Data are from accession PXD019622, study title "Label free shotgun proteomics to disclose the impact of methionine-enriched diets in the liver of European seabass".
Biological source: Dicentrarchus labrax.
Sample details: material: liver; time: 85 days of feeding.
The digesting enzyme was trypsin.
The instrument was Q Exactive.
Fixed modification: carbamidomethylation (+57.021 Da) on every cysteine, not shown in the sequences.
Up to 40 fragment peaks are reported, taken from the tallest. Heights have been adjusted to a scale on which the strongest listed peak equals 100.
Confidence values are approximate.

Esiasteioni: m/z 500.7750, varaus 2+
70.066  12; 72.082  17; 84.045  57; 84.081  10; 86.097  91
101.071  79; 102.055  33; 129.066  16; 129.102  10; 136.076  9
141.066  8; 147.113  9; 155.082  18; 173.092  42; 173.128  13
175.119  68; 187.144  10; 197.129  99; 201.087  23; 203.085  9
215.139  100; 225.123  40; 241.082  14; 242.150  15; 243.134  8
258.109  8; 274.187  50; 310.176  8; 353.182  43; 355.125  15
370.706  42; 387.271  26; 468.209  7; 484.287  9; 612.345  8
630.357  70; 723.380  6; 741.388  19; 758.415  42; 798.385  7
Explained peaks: 175.119 [y1 +R], 274.187 [y2 +V], 387.271 [y3 +L], 630.357 [y5 +EN], 758.415 [y6 +Q], 243.134 [b2 +EL], 484.287 [y4-NH3], 612.345 [y5-H2O], 741.388 [y6-NH3], 370.706 [y6-H2O^2], 225.123 [b2-H2O], 353.182 [b3-H2O], 102.055 [a1], 215.139 [a2], 242.150 [int(LQ)], 258.109 [int(QE)], 72.082 [imm V], 84.045 [imm E-H2O], 86.097 [imm L/I], 101.071 [imm Q]
Putative peptide: ELQENLVR
Reliability: 0.98
Could also be: none in contention
Modified residues: none
Formula: C42H73N13O15
Monoisotopic mass: 999.5349 Da
Explained intensity: 70%
Bonds covered: 5 of 7
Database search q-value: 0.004
Protein: Histidine ammonia-lyase (hal, A0A8C4IDN4)
Neutral mass: 999.535 Da
Order not fixed by the main ion series: E1-L2, E4-N5